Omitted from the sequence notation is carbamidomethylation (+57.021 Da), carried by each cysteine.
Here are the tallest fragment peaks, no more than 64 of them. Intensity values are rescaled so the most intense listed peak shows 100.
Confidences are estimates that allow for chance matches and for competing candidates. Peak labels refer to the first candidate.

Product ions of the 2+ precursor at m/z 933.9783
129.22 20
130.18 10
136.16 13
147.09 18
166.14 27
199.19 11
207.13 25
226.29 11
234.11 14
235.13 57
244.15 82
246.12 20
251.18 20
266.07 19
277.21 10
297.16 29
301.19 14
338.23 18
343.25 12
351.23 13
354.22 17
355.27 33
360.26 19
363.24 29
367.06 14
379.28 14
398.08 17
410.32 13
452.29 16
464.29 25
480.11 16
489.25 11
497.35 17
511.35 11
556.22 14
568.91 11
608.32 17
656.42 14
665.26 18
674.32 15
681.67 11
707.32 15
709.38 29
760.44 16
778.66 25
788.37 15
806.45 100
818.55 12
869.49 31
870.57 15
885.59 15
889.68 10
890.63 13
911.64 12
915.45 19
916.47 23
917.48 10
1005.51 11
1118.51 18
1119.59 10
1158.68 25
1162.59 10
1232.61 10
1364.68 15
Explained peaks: 147.09 (y1 +K), 244.15 (y2 +P), 1158.68 (y10), 246.12 (b2 +MN), 343.25 (b3 +P), 480.11 (b4 +H), 608.32 (b5 +Q), 709.38 (b6 +T), 806.45 (b7 +P), 1005.51 (b9 +AQ), 1118.51 (b10 +L), 129.22 (y1-H2O), 354.22 (y3-H2O), 355.27 (y3-NH3), 788.37 (b7-H2O), 1364.68 (b12-H2O), 452.29 (a4), 136.16 (Y immonium), 1119.59 (b10 13C)
Likeliest peptide: MNPHQTPAQLYTLQPK
Match probability: 99%
Chemical formula: C83H131N23O24S; Share of listed intensity explained: 39%; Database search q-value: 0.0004; Protein match: Bifunctional purine biosynthesis protein ATIC (ATIC, P31939); Location: 210-225; Taxon: Homo sapiens; Specificity: one end was not made by the enzyme; Order not fixed by the main ion series: M1-N2, A8-Q9, Y11-Q14

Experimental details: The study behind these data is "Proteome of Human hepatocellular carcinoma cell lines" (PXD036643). The sample was sourced from Homo sapiens. Sample details: run type: fraction series; strain: HCCLM3; material: cultured cells; health: hepatocellular carcinoma; medium: DMEM with 10% fetal bovine serum; extract: whole-cell lysate tryptic peptides, high-pH reversed-phase fractionated; fraction: 5. Proteolysis: trypsin. Recorded with HCD fragmentation (instrument: Q Exactive HF). Low-resolution MS/MS; allow 0.5 m/z on fragment masses.